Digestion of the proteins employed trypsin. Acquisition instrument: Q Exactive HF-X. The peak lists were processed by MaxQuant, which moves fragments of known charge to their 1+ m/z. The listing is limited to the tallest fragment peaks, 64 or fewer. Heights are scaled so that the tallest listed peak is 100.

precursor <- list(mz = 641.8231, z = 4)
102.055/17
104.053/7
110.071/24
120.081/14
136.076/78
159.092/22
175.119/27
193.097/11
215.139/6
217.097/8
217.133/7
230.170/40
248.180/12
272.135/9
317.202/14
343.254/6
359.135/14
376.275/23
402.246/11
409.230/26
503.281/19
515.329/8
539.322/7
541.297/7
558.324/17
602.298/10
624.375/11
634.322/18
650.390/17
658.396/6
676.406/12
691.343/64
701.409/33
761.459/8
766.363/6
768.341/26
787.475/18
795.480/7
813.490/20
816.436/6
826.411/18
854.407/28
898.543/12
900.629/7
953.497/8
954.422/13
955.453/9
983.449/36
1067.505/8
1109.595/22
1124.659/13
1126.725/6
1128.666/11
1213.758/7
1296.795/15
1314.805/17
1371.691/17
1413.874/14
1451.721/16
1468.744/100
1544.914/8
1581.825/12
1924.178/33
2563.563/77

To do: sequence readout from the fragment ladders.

With a charge of 4+, the precursor at m/z 641.8231 amounts to 2563.263 Da as a neutral molecule.

y ladder as read from the C-terminus, with water plus a proton (19.018) as the base:
y1 175.119: +156.101 = R
y3 402.246: +227.127 = a gap that may be A + R, or L/I + N, or Q + V (this step gives no order)
y4 515.329: +113.083 = L/I
y5 701.409: +186.080 = W
y6 816.436: +115.027 = D
y7 953.497: +137.061 = H
y8 1109.595: +156.098 = R
y10 1371.691: +262.096 = a gap that may be D + F, or M + M (this step gives no order)
y11 1468.744: +97.053 = P
y12 1581.825: +113.081 = L/I
From the last y ion to the intact peptide (MH+): 982.45 = an unresolved gap

From the N-terminus, the b series, with one proton (1.007) as its origin:
b1 317.202: +316.195 = S with the terminal +229.16
b2 503.281: +186.079 = W
b3 634.322: +131.041 = M
b4 691.343: +57.021 = G
b5 854.407: +163.064 = Y
b6 983.449: +129.042 = E

Putting the steps together: [TMT6plex]-SWMGYELP[262.096]RHDWL[227.127]R. This is not a full sequence. I and L are not distinguished.

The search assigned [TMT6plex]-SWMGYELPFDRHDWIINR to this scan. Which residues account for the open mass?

262.096 Da is FD, whose residues add up to 262.095.
227.127 Da is IN, whose residues add up to 227.127.
The peptide's calculated mass is 2563.263 Da.

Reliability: 0.99
Assignments: 1468.74 (y(11)); 136.08 (imm. Y); 691.34 (b(4)); 230.17 (intact tag); 983.45 (b(6)); 701.41 (y(5)); 854.41 (b(5)); 175.12 (y(1)); 768.34 (internal PFDRHD); 110.07 (imm. H); 1109.60 (y(8)); 159.09 (imm. W); 503.28 (b(2)); 634.32 (b(3)); 826.41 (a(5)); 1371.69 (y(10)); 102.06 (imm. E); 1451.72 (y(11)-NH3); 120.08 (imm. F); 317.20 (b(1)); 1581.83 (y(12)); 402.25 (y(3)); 955.45 (a(6)); 272.14 (y(2)-NH3); 953.50 (y(7)); 515.33 (y(4)); 104.05 (imm. M); 816.44 (y(6))